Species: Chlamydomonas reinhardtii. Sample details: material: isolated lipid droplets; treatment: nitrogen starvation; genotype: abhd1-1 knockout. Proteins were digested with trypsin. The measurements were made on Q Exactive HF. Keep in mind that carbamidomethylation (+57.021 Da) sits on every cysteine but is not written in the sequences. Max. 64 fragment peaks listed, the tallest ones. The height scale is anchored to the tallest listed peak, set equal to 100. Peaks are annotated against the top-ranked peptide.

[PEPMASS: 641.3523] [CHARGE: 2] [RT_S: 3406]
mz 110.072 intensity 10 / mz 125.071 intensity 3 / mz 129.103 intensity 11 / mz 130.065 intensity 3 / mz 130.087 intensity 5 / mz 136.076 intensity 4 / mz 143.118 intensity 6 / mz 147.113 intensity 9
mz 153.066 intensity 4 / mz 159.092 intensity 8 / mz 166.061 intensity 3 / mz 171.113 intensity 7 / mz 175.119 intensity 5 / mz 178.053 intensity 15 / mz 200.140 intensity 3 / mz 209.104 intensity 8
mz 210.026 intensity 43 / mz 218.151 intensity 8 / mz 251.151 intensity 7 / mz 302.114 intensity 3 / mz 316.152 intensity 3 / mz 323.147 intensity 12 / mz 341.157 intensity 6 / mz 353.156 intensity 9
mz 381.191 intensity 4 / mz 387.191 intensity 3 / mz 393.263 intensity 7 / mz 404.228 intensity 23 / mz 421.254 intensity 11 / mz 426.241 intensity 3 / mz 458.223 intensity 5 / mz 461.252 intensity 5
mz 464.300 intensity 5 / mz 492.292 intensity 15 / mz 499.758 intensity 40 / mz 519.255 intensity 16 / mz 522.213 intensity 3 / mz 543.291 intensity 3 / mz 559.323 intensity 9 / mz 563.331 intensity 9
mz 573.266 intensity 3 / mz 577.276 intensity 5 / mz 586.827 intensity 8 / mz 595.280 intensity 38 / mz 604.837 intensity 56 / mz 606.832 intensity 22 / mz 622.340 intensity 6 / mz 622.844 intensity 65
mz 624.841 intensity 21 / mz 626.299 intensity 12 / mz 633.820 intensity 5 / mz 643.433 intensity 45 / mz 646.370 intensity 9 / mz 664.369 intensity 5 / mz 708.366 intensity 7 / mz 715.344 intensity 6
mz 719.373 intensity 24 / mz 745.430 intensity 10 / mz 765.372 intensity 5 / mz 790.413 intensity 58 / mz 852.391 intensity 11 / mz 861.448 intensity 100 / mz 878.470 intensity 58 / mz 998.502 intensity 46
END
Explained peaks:
y1	147.113
y2	218.151
y3	404.228
y4	519.255
y6	719.373
y7	790.413
y8	861.448
y9	998.502
y9++	499.758
b2	171.113
b4	421.254
b5	492.292
b6	563.331
b7	664.369
b9	878.470
y1-H2O	129.103
y1-NH3	130.087
y2-H2O	200.140
y7-NH3++	387.191
b7-H2O	646.370
b8-H2O	745.430
a2	143.118
a4	393.263
a5	464.300
internal-HA	209.104
internal-IH	251.151
internal-DW	302.114
internal-TVD	316.152
internal-HAAT	381.191
immonium H	110.072
immonium W	159.092
What it could be:
#1 AVIHAATVDWAK [99%]
Mods: none | Elemental formula: C59H92N16O16 | Precursor mass error: +1.8 ppm | Matched intensity: 54% | Bond coverage: 10 of 11 | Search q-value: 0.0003 | Source protein: Uncharacterized protein (CHLRE_16g685400v5, A8ISA5) | Residues: 233-244 | Organism: Chlamydomonas reinhardtii